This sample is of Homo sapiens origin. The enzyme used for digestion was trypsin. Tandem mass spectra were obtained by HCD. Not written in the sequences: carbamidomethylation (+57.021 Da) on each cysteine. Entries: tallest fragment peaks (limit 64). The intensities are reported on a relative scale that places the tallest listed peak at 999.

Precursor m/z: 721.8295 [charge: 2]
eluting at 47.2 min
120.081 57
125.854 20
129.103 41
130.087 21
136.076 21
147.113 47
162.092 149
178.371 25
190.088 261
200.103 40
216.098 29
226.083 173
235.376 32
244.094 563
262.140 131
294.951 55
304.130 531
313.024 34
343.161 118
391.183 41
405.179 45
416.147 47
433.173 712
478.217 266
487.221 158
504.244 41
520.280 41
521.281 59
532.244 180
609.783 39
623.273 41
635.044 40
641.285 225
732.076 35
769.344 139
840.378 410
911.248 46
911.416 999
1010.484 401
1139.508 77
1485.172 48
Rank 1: (+42.01)-FNEVAAQYSEDK 0.99
Chemical formula: C63H91N15O24 | Calculated mass: 1441.6361 Da | Mass error: +5.8 ppm | Explained intensity: 89% | Taxon: Homo sapiens | Measured neutral mass: 1441.644 Da
Peak identities: 120.08 F immonium, 129.10 y1-H2O, 130.09 y1-NH3, 136.08 Y immonium, 147.11 y1, 162.09 a1, 190.09 b1, 200.10 int AQ, 216.10 int NE-CO, 226.08 int NE-H2O, 244.09 int NE, 262.14 y2, 304.13 b2, 343.16 int NEV, 391.18 y3, 405.18 a3, 416.15 b3-NH3, 433.17 b3, 478.22 y4, 504.24 a4, 532.24 b4, 623.27 y5-H2O, 641.29 y5, 769.34 y6, 840.38 y7, 911.42 y8, 1010.48 y9